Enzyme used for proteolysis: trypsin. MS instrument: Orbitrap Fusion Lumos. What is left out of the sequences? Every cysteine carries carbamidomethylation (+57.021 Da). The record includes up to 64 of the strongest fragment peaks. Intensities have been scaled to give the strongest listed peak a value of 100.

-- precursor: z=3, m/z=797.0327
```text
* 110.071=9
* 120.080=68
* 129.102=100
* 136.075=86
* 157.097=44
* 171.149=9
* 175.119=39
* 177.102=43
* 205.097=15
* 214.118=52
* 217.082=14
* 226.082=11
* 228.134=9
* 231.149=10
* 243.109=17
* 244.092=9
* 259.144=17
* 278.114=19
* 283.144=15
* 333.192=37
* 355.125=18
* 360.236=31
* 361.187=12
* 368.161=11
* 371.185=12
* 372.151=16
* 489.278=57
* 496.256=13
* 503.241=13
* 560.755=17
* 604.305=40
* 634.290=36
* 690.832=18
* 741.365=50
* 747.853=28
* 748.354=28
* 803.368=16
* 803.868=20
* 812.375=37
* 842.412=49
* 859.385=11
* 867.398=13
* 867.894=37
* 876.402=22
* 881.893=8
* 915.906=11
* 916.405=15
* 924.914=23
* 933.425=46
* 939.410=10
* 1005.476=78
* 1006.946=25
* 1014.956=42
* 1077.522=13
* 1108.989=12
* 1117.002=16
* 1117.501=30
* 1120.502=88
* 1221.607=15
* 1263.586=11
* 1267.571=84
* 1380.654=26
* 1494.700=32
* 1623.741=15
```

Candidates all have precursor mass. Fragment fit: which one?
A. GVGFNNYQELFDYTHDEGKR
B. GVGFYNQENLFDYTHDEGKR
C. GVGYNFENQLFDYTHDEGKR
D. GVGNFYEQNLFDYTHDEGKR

Option: B; peptide: GVGFYNQENLFDYTHDEGKR. Looking at matched b and y ions, we get 20 for A, 26 for B, 20 for C and 21 for D.

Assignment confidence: 0.99
Matched peaks:
ion	m/z
Imm-H	110.071
Imm-F	120.080
a2+	129.102
Imm-Y	136.075
b2+	157.097
y1+	175.119
internal-GF-CO	177.102
internal-GF	205.097
b3+	214.118
internal-EN-H2O	226.082
internal-NL	228.134
internal-NQ	243.109
internal-EN	244.092
internal-YN	278.114
a4+	333.192
y3+	360.236
b4+	361.187
internal-GFY	368.161
y6++	371.185
internal-NQE	372.151
y4+	489.278
y8++	503.241
y9++	560.755
y5+	604.305
y10++	634.290
y11++	690.832
y6+	741.365
y12++	747.853
y12++ isotope	748.354
y13-H2O++	803.368
y13-NH3++	803.868
y13++	812.375
y7+	842.412
y14-H2O++	867.398
y14-NH3++	867.894
y14++	876.402
y15-NH3++	924.914
y15++	933.425
y8+	1005.476
y16++	1014.956
y18++	1117.002
y18++ isotope	1117.501
y9+	1120.502
y10+	1267.571
y11+	1380.654
y12+	1494.700
y13+	1623.741